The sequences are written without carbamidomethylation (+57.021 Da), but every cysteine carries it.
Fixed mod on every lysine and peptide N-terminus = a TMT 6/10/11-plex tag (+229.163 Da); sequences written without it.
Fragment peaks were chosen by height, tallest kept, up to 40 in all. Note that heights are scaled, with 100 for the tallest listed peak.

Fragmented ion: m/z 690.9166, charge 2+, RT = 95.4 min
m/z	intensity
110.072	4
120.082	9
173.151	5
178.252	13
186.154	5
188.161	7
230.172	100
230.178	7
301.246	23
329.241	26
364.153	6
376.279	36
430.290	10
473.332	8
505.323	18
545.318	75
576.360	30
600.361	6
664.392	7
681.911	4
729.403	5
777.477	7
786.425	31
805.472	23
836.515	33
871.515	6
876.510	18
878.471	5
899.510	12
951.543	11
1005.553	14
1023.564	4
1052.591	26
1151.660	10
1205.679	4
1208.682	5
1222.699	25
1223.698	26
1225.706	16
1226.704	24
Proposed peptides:
#1 VTDFLAEK | firm
Precursor error: +8.7 ppm
Cleavages seen: 6 of 7
Protein: Adenylosuccinate synthetase (purA, B8G0I5)
Position in protein: 19-26
Protein's organism: Desulfitobacterium hafniense
Order taken from the database: F4-L5
Identified fragments:
y1 376.279
y2 505.323
y3 576.360
y5 836.515
y6 951.543
y7 1052.591
b1 329.241
b2 430.290
b3 545.318
b5 805.472
b6 876.510
b7 1005.553
a1 301.246
a5 777.477
precursor-H2O^2+ 681.911
internal TDF 364.153
imm(F) 120.082
cleaved tag 230.172

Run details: Biological source: Desulfitobacterium hafniense DCB-2. Recorded for this sample: strain: DCB-2; material: cells; extract: OFF-Gel peptide fraction; fraction: 01. Proteolysis: trypsin. For these measurements the instrument was Orbitrap Fusion Lumos and fragmentation was done by HCD.